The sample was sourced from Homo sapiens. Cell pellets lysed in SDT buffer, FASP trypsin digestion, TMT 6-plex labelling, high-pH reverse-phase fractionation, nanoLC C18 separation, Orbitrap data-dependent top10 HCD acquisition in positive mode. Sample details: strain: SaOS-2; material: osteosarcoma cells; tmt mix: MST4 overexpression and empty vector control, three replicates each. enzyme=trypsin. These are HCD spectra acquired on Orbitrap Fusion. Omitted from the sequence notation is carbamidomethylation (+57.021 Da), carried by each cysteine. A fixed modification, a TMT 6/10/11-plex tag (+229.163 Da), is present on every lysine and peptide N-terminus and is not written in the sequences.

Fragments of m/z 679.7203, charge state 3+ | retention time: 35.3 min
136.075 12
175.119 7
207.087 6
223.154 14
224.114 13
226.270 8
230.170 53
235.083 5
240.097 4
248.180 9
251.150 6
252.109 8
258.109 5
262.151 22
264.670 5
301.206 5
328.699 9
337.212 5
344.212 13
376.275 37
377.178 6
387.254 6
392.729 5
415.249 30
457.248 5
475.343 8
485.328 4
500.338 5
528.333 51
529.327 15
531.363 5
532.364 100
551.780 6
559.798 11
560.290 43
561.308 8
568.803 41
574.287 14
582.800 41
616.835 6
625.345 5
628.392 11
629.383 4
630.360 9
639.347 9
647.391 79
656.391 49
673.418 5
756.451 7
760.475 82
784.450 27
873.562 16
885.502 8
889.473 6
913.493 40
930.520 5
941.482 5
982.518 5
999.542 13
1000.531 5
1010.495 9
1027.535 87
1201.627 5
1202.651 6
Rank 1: NALQQENHIIDGVK
Confidence: 0.99
Modified residues: only the fixed ones; Explained intensity: 73%; Cleavages seen: 13 of 13; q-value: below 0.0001; Source protein: SRA stem-loop-interacting RNA-binding protein, mitochondrial (SLIRP, Q9GZT3); Residues: 75-88; Species: Homo sapiens; Precursor neutral mass: 2036.139 Da; Order not shown by the fragments: none
Peak assignments:
internal HI-CO: 223.154
internal NH-CO: 224.114
intact tag: 230.170
internal QE-H2O: 240.097
internal HI: 251.150
internal NH: 252.109
internal QE: 258.109
b1: 344.212
y1: 376.275
a2: 387.254
b2: 415.249
y2: 475.343
a3: 500.338
b3: 528.333
y3: 532.364
b8-NH3 2+: 574.287
b8 2+: 582.800
y4-H2O: 629.383
y4-NH3: 630.360
b9 2+: 639.347
y4: 647.391
b4: 656.391
a5: 756.451
y5: 760.475
b5: 784.450
y6: 873.562
a6: 885.502
b6: 913.493
a7: 999.542
b7: 1027.535